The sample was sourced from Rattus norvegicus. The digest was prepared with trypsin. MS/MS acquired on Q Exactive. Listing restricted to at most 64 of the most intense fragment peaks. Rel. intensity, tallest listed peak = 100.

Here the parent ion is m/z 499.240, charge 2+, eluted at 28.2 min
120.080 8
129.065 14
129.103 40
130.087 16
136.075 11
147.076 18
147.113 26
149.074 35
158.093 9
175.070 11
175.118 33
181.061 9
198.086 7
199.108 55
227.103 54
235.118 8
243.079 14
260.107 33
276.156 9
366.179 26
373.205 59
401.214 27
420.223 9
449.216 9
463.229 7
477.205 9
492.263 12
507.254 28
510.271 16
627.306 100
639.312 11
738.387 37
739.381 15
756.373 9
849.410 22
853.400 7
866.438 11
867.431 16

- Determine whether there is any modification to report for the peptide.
  No, nothing to report.

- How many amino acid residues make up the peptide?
  8 residues in total.

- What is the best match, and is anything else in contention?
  {"MQVEHPEK": "very strong"}

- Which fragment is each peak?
  147.11 y1; 276.16 y2; 373.21 y3; 510.27 y4; 639.31 y5; 738.39 y6; 866.44 y7; 260.11 b2; 129.10 y1-H2O; 130.09 y1-NH3; 492.26 y4-H2O; 849.41 y7-NH3; 243.08 b2-NH3; 366.18 VEH internal; 463.23 VEHP internal

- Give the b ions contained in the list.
  b2.